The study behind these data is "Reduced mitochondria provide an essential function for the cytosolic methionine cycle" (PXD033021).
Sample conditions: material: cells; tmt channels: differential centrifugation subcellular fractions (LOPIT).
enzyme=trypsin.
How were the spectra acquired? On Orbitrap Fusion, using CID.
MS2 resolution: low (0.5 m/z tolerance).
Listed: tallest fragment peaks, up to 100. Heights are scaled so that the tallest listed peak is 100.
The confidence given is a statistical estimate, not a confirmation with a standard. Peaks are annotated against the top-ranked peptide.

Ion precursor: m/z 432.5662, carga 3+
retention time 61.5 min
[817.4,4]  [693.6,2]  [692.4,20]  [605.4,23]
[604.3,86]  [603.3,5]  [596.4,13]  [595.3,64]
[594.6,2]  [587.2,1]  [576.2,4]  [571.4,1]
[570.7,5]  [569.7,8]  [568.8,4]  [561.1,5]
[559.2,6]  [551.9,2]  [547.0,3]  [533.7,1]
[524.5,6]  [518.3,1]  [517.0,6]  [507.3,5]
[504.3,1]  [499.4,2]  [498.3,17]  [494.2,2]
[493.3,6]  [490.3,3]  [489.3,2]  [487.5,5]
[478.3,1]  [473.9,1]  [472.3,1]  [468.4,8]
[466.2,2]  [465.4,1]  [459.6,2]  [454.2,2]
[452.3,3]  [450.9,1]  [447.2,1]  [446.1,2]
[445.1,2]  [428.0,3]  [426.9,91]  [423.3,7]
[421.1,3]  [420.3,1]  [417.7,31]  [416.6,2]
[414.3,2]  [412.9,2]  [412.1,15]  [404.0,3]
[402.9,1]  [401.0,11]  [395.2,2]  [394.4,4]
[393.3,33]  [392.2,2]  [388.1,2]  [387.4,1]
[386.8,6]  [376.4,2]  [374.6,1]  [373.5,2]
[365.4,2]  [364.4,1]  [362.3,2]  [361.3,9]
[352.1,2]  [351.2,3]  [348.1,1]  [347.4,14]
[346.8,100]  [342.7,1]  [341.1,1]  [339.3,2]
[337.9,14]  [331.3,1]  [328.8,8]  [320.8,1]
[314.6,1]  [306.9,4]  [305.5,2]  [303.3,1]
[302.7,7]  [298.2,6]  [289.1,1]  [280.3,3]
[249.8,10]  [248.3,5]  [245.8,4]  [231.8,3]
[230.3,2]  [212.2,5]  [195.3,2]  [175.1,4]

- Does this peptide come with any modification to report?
  Yes (a TMT 6/10/11-plex tag on the N-terminus).

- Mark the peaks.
  y1 175.1, y2 361.3, y3 498.3, y3++ 249.8, y4 595.3, y4++ 298.2, y5 692.4, y5++ 346.8, y7++ 452.3, b1 393.3, b2 490.3, b3 604.3, b4++ 351.2, b6++ 468.4, precursor-H2O+++ 426.9, y2 13C 362.3, b1 13C 394.4, y3 13C 499.4, y4 13C 596.4, b3 13C 605.4, y5 13C 693.6

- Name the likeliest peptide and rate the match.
  (tmt)-YPNPPHWR
Confidence: high, 99%
Runners-up: none in contention